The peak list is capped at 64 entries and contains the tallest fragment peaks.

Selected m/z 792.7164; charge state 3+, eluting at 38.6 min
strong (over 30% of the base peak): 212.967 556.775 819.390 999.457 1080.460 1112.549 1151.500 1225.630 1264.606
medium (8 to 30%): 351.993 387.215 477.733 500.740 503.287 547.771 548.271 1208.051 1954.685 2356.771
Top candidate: MVRPNQDGTLIASC[Propionamide]SNDQTVR
ID confidence: 90%
Other contenders: none
Modifications: propionamide on C14; Elemental formula: C95H162N32O35S2; Monoisotopic mass: 2375.1322 Da; Intensity explained: 68%; Backbone bonds with an ion: 7 of 20; Protein: Platelet-activating factor acetylhydrolase IB subunit beta (PAFAH1B1, P43033); Observed mass: 2375.127 Da; Stretches of unproven order: M1-R3, P4-T9, S13-C14, S15-D17, Q18-R21
Peaks accounted for: 387.215 -> b_3; 503.287 -> y_4; 547.771 -> b_10-H2O(2+); 548.271 -> b_10-NH3(2+); 556.775 -> b_10(2+); 819.390 -> y_7; 999.457 -> b_9; 1080.460 -> y_9; 1112.549 -> b_10; 1151.500 -> y_10; 1225.630 -> b_11; 1264.606 -> y_11

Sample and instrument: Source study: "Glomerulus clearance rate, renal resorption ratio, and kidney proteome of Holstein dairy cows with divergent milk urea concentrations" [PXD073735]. Derived from Bos taurus. The sample: strain: German Holstein; material: kidney cortex and medulla; medium: total mixed ration, 15% crude protein. The sample was digested using trypsin. Mass spectrometer: Q Exactive HF.